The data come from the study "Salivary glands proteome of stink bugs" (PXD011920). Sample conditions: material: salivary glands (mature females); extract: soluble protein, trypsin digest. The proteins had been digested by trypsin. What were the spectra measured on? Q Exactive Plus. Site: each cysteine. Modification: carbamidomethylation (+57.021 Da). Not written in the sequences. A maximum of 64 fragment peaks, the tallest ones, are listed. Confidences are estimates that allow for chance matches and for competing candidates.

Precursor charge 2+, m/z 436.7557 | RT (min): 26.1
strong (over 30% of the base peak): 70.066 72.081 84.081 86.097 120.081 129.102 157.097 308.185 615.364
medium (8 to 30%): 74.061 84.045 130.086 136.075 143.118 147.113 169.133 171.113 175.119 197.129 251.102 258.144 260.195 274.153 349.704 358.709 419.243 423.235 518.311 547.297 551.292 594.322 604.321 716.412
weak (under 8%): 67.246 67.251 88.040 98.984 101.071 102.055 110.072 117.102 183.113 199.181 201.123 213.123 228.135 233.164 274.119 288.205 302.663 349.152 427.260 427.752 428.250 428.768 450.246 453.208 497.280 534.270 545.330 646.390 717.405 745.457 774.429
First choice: GVTPVMIR
Posterior probability: 0.50
Close rivals: GVTPVMLR (0.50)
Mass alone cannot separate the I and L versions.
Interpreted peaks for the leading candidate: imm. L/I = 86.097, a2+ = 129.102, imm. V = 72.081, y5++ = 308.185, y5+ = 615.364, imm. P = 70.066, b2+ = 157.097, imm. T = 74.061, y1+ = 175.119, y4+ = 518.311, y3+ = 419.243, y6++ = 358.709, y6+ = 716.412, b3+ = 258.144, int(PV) = 197.129, int(PV-CO) = 169.133, y6-H2O++ = 349.704, int(VT-H2O) = 183.113, precursor-H2O++ = 427.752, y2+ = 288.205, int(VT) = 201.123